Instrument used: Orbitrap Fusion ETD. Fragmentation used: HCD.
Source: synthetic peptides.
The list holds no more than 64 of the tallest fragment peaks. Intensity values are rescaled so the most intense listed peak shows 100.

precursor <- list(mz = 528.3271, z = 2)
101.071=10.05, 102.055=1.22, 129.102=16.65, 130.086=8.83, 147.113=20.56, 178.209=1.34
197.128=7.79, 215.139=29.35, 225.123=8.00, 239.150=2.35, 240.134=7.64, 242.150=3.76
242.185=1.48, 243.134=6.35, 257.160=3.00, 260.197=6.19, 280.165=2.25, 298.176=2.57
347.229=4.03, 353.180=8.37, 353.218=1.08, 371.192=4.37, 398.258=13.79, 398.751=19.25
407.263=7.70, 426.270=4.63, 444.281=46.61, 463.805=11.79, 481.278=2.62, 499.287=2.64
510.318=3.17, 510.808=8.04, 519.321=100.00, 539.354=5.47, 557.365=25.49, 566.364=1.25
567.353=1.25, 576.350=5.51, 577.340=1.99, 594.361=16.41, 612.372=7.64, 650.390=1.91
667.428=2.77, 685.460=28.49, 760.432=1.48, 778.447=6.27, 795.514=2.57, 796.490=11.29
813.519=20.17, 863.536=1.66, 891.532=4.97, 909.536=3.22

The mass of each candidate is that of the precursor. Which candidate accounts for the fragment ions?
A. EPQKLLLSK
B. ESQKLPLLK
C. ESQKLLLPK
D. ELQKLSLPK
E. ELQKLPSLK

Chosen: E (ELQKLPSLK). A count of matched b and y ions gives 4 for A, 4 for B, 3 for C, 12 for D and 14 for E.

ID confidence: 99%
Ions assigned:
| m/z | ion |
|---|---|
| 101.071 | immonium Q |
| 102.055 | a1 |
| 129.102 | y1-H2O |
| 130.086 | y1-NH3 |
| 147.113 | y1 |
| 215.139 | a2 |
| 225.123 | b2-H2O |
| 242.150 | int LQ |
| 242.185 | y2-H2O |
| 243.134 | b2 |
| 257.160 | int QK |
| 260.197 | y2 |
| 298.176 | b5-NH3++ |
| 347.229 | y3 |
| 353.180 | b3-H2O |
| 371.192 | b3 |
| 398.258 | y7-H2O++ |
| 398.751 | y7-NH3++ |
| 407.263 | y7++ |
| 426.270 | y4-H2O |
| 444.281 | y4 |
| 463.805 | y8++ |
| 481.278 | b4-H2O |
| 499.287 | b4 |
| 519.321 | prec-H2O++ |
| 539.354 | y5-H2O |
| 557.365 | y5 |
| 594.361 | b5-H2O |
| 612.372 | b5 |
| 685.460 | y6 |
| 778.447 | b7-H2O |
| 795.514 | y7-H2O |
| 796.490 | y7-NH3 |
| 813.519 | y7 |
| 891.532 | b8-H2O |
| 909.536 | b8 |